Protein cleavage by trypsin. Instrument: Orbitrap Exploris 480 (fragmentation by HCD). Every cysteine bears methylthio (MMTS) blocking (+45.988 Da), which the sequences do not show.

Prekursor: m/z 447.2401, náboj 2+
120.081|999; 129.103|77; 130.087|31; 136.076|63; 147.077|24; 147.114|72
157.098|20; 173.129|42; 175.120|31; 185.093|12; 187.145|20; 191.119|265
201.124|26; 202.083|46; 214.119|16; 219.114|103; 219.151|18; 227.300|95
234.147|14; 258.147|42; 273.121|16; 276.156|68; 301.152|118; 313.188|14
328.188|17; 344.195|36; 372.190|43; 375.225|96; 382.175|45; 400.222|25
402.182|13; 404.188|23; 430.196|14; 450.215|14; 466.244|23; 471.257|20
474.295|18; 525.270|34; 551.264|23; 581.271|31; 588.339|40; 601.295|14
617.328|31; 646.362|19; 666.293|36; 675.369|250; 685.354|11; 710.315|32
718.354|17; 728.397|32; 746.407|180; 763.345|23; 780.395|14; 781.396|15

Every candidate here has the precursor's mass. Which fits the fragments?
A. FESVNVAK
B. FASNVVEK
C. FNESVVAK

Candidate B.

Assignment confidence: 99%
Assigned peaks: [(120.081, "Imm-F"), (129.103, "y1-H2O+"), (130.087, "y1-NH3+"), (147.114, "y1+"), (191.119, "a2+"), (202.083, "SN internal"), (214.119, "NV internal"), (219.114, "b2+"), (258.147, "y2-H2O+"), (273.121, "ASN internal"), (276.156, "y2+"), (301.152, "SNV internal"), (313.188, "NVV internal"), (328.188, "VVE internal"), (372.190, "ASNV internal"), (375.225, "y3+"), (400.222, "SNVV internal"), (402.182, "b4-H2O+"), (474.295, "y4+"), (588.339, "y5+"), (601.295, "b6-NH3+"), (675.369, "y6+"), (728.397, "y7-H2O+"), (746.407, "y7+")]